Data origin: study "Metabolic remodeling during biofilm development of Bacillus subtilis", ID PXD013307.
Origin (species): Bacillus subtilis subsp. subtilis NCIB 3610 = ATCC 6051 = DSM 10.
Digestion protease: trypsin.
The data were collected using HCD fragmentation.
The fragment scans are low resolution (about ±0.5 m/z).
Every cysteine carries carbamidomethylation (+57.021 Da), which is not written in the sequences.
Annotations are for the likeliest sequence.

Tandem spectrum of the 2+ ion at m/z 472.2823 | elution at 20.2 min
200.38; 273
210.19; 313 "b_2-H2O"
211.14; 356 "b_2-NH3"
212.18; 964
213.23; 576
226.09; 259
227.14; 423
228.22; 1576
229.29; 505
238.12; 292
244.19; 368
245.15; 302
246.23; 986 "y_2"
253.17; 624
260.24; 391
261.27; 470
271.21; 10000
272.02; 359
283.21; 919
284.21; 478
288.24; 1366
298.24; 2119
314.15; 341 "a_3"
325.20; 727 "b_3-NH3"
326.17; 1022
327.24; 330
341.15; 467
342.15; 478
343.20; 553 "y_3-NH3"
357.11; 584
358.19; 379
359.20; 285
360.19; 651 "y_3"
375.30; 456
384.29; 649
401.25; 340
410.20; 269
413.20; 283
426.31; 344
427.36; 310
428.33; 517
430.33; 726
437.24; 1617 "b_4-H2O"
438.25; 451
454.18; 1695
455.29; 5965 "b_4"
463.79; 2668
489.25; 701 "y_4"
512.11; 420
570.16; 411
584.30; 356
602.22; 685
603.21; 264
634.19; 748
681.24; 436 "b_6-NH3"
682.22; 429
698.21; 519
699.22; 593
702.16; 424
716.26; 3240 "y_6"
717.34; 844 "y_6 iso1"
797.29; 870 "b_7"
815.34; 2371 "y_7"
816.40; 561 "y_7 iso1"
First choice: KVNIENVK
Estimated confidence: almost certain
Mods: none | Molecular formula: C41H74N12O13 | Calculated mass: 942.5498 Da | Share of listed intensity explained: 34% | Cleavages seen: 6 of 7 | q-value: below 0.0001 | Source protein: Polyketide synthase PksR (pksR, O31784) | Residues the ladder does not order: N3-I4